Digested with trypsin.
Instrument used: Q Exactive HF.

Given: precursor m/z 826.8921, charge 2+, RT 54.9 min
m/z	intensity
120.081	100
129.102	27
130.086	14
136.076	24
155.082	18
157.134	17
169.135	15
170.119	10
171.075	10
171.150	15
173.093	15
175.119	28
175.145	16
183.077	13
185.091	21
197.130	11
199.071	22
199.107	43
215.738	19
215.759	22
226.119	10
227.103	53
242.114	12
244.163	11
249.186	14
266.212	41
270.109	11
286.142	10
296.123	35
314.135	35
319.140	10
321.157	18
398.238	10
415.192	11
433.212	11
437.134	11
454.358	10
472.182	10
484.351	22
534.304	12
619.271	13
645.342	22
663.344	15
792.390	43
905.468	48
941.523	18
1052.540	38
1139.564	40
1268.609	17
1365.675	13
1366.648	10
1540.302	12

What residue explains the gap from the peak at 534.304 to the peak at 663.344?
The gap amounts to 129.040; the matching residue is threonine (T) with formylation at residue mass 129.043.

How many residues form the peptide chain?
Residues: 14.

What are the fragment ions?
ion	m/z
y1	175.119
y4	534.304
y5	663.344
y6	792.390
y7	905.468
y8	1052.540
y9	1139.564
y10	1268.609
y11	1365.675
y2-NH3	321.157
y5-H2O	645.342
b2-H2O	183.077
b3-H2O	270.109
a2	173.093
PV-CO internal	169.135
SP internal	185.091
PV internal	197.130
PE-CO internal	199.107
PE internal	227.103
SPE-H2O internal	296.123
SPE internal	314.135
imm F	120.081
imm Y	136.076

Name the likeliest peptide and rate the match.
1. EASPESFLET(+27.99)PVYR, 90%

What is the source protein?
Laccase abr2 (abr2, E9RBR0, Aspergillus fumigatus), residues 513 to 526.

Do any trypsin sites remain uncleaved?
No missed sites.